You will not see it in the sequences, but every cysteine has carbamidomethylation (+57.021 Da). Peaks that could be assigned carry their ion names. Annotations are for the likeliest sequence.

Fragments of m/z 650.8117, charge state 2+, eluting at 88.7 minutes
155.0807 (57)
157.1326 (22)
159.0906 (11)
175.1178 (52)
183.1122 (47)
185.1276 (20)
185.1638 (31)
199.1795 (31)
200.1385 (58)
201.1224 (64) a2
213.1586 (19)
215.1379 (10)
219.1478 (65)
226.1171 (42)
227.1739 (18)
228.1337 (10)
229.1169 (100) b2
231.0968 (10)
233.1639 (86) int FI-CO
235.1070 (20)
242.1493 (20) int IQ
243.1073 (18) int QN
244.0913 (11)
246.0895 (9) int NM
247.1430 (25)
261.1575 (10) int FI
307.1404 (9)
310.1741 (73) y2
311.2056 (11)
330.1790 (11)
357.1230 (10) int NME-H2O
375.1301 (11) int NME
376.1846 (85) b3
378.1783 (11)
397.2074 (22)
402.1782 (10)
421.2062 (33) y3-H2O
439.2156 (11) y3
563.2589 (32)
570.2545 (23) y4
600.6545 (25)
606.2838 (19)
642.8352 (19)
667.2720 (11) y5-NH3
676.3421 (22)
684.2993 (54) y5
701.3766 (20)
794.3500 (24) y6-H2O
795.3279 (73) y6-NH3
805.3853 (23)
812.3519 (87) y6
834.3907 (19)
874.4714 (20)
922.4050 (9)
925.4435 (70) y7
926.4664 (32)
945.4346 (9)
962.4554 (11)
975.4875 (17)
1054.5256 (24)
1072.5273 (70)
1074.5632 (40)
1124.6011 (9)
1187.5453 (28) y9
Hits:
* LDFIQNMEYK [probable]
Theoretical neutral mass: 1299.6169 Da | Precursor error: -6.2 ppm | Intensity explained: 46% | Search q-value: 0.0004 | Order not shown by the fragments: Y9-K10

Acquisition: The peptides come from proteins digested with trypsin. Data acquired on Q Exactive.